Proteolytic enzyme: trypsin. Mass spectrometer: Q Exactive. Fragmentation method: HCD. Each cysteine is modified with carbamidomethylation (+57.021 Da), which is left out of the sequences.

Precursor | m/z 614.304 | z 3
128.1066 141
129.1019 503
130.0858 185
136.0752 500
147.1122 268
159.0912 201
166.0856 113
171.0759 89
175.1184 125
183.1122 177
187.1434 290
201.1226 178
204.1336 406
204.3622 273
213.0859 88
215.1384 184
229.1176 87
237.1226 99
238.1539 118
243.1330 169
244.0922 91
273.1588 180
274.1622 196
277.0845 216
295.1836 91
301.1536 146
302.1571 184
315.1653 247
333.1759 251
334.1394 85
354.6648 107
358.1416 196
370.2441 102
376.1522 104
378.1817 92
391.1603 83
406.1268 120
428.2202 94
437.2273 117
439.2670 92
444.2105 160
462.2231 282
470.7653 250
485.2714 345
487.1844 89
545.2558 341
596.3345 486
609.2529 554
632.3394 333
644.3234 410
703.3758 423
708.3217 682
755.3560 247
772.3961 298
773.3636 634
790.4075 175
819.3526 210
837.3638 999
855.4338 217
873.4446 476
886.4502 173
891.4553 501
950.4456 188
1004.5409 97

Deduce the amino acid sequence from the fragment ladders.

Charge 3+ and m/z 614.304 put the neutral mass of the precursor at 1839.890 Da.

y ions, from the C-terminus, starting at water plus a proton (19.018):
y1 147.1122: +128.0944 = K
y2 204.1336: +57.0214 = G
y3 333.1759: +129.0423 = E
y4 462.2231: +129.0472 = E
y5 609.2529: +147.0298 = M(+15.99)
y6 708.3217: +99.0688 = V
y7 837.3638: +129.0421 = E
y8 950.4456: +113.0818 = L/I
What is left from the last y ion to MH+: 890.45 = an unresolved gap

b ladder, starting at 1.007 for a proton, read from the N-terminus:
b(n) 370.2441: +369.2368 = an unresolved gap
b(n) 485.2714: +115.0273 = D
b(n) 632.3394: +147.0680 = F
b(n) 703.3758: +71.0364 = A
b(n) 790.4075: +87.0317 = S
b(n) 891.4553: +101.0478 = T
b(n) 1004.5409: +113.0856 = L/I

Sequence with mass gaps: (369.2368 Da)DFASTLEVM[Oxidation]EEGK. L = Leu or Ile.

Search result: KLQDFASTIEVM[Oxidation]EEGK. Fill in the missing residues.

369.2368: KLQ, 369.238 by calculation
Calculated mass 1839.892 Da; observed 1839.890 Da.

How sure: firm, 99%
Labelled peaks: 147.11 y1+ +K; 204.13 y2+ +G; 333.18 y3+ +E; 462.22 y4+ +E; 609.25 y5+ +M[Oxidation]; 708.32 y6+ +V; 354.66 y6++; 837.36 y7+ +E; 950.45 y8+ +I; 370.24 b3+ +KLQ; 485.27 b4+ +D; 632.34 b5+ +F; 703.38 b6+ +A; 790.41 b7+ +S; 891.46 b8+ +T; 1004.54 b9+ +I; 129.10 y1-H2O+; 130.09 y1-NH3+; 315.17 y3-H2O+; 444.21 y4-H2O+; 545.26 y5-CH4SO+; 644.32 y6-CH4SO+; 773.36 y7-CH4SO+; 819.35 y7-H2O+; 886.45 y8-CH4SO+; 772.40 b7-H2O+; 873.44 b8-H2O+; 437.23 b8-H2O++; 187.14 int(TI-CO); 201.12 int(EV-CO); 215.14 int(TI); 229.12 int(EV); 243.13 int(IE); 244.09 int(QD); 277.08 int(M[Oxidation]E); 334.14 int(DFA); 358.14 int(EVM[Oxidation]-H2O); 376.15 int(EVM[Oxidation]); 391.16 int(QDF); 406.13 int(M[Oxidation]EE)